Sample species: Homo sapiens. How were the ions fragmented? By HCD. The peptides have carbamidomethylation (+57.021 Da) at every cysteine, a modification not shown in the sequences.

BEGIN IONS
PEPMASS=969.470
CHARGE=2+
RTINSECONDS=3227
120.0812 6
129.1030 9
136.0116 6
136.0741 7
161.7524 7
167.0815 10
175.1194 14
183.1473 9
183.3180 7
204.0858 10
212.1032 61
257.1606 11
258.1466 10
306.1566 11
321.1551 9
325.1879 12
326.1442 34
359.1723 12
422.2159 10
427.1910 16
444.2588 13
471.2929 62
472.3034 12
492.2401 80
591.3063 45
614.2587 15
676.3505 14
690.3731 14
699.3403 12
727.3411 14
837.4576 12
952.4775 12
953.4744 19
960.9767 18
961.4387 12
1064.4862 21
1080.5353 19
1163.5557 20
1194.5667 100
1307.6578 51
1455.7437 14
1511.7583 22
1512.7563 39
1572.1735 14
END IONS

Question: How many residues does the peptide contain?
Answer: Its length is 16 residues.

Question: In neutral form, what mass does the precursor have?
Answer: M = (m/z − 1.00728) × 2 = 1936.925 Da.

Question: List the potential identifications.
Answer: {"PNNTGFINQDFVVWMR": "confident"}

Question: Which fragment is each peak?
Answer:
- y9, 1194.5667
- y3, 492.2401
- b2, 212.1032
- y10, 1307.6578
- y4, 591.3063
- y12 iso1, 1512.7563
- b3, 326.1442
- y12, 1511.7583
- y8, 1080.5353
- b4, 427.1910
- b6-NH3, 614.2587
- y1, 175.1194
- b7-NH3, 727.3411
- y5, 690.3731
- y6, 837.4576
- y7, 952.4775
- y2, 306.1566
- imm(F), 120.0812